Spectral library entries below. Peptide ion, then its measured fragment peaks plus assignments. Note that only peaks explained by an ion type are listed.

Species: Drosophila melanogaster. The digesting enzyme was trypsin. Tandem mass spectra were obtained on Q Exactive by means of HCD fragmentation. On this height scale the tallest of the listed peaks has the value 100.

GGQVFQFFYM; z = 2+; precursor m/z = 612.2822
m/z=87.056 | i=5 | assignment=a2
m/z=101.071 | i=37 | assignment=immonium Q
m/z=104.053 | i=12 | assignment=immonium M
m/z=115.050 | i=15 | assignment=b2
m/z=120.081 | i=77 | assignment=immonium F
m/z=136.076 | i=100 | assignment=immonium Y
m/z=150.058 | i=33 | assignment=y1
m/z=186.087 | i=6 | assignment=internal GQ
m/z=243.109 | i=37 | assignment=b3
m/z=248.139 | i=4 | assignment=internal FQ-CO
m/z=267.148 | i=14 | assignment=internal FF-CO
m/z=276.134 | i=33 | assignment=internal FQ
m/z=283.144 | i=14 | assignment=internal FY-CO
m/z=295.143 | i=13 | assignment=internal FF
m/z=311.139 | i=6 | assignment=internal FY
m/z=313.121 | i=31 | assignment=y2
m/z=314.180 | i=4 | assignment=a4
m/z=342.177 | i=9 | assignment=b4
m/z=375.205 | i=4 | assignment=internal QVF
m/z=423.202 | i=17 | assignment=internal FQF
m/z=489.243 | i=4 | assignment=b5
Assignment confidence: 99%